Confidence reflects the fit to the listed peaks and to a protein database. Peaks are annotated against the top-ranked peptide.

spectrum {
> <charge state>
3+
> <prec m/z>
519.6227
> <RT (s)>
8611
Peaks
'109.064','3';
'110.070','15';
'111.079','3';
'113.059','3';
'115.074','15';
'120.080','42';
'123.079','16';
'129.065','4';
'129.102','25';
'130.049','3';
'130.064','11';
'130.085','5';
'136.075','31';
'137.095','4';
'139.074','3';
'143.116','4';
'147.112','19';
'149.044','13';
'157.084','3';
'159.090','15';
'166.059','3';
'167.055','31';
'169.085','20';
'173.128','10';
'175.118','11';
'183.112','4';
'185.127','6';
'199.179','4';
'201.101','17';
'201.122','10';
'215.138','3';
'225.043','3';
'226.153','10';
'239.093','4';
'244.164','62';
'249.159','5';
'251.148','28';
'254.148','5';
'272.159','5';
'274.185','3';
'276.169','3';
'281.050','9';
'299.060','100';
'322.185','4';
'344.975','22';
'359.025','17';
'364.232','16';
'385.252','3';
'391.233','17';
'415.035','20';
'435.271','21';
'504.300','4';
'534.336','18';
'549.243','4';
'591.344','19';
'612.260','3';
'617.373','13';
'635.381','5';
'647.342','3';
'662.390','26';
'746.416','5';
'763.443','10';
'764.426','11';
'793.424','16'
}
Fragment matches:
y(1) 147.112
y(2) 244.164
y(3) 391.233
y(5) 591.344
y(6) 662.390
y(7) 793.424
b(2) 251.148
b(3) 364.232
b(4) 435.271
b(5) 534.336
b(6) 635.381
b(7) 764.426
y(1)-H2O 129.102
y(1)-NH3 130.085
y(2)-H2O 226.153
b(6)-H2O 617.373
b(7)-H2O 746.416
internal-AVT-H2O 254.148
internal-AVT 272.159
internal-HLA 322.185
imm. H 110.070
imm. F 120.080
Suggested sequence: IHLAVTEMASLFPK (confidence 99%)
Modified residues: none; Bonds covered: 11 of 13; Taxon: Mus musculus

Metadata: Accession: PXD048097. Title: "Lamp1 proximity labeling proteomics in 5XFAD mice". The sample under study is from Mus musculus. Experimental condition: treatment: proximity labeling with Lamp1 bait. The digest was prepared with trypsin. MS/MS on Q Exactive, fragmentation by HCD.